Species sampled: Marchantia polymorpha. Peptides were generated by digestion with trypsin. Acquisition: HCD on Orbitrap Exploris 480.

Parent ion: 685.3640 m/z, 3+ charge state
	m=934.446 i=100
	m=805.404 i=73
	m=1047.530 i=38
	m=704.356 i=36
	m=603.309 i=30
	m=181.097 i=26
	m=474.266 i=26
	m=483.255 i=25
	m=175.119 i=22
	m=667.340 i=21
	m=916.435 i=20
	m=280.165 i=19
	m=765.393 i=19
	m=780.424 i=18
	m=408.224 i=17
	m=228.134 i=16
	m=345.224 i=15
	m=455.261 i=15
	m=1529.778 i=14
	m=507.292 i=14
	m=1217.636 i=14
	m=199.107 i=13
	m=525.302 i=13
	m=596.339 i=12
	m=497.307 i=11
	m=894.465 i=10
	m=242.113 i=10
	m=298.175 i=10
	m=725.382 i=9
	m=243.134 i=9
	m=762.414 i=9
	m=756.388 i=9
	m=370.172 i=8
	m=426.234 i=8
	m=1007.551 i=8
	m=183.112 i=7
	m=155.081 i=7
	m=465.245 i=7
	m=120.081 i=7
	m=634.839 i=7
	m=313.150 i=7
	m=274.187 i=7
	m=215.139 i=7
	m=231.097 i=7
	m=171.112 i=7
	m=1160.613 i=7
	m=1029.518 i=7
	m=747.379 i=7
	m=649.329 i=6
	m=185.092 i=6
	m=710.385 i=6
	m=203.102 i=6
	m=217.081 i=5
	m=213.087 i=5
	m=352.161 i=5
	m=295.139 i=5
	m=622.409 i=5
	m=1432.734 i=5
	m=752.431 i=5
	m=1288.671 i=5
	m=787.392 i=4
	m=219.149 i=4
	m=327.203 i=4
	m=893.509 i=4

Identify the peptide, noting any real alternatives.
AGVPTVPGSAGLIETTEEAVR
P(correct): 99%

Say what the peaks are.
155.081 internal PG
171.112 internal GL
175.119 y1
181.097 internal PT-H2O
185.092 internal TT-H2O
199.107 internal PT
203.102 internal TT
213.087 internal ET-H2O
215.139 internal IE-CO
228.134 b3
231.097 internal ET
242.113 internal PGS
243.134 internal IE
274.187 y2
280.165 internal VPT-H2O
298.175 internal VPT
313.150 internal PGSA
345.224 y3
370.172 internal PGSAG
408.224 b5-H2O
426.234 b5
474.266 y4
483.255 internal PGSAGL
497.307 a6
507.292 b6-H2O
525.302 b6
603.309 y5
704.356 y6
756.388 y15-H2O++
765.393 y15++
787.392 y7-H2O
805.404 y7
894.465 b11
916.435 y8-H2O
934.446 y8
1007.551 b12
1029.518 y9-H2O
1047.530 y9
1160.613 y10
1217.636 y11
1288.671 y12
1432.734 y14
1529.778 y15

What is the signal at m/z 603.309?
m/z 603.309 is labelled y5, which refers to the last 5 residues (EEAVR), charge 1+.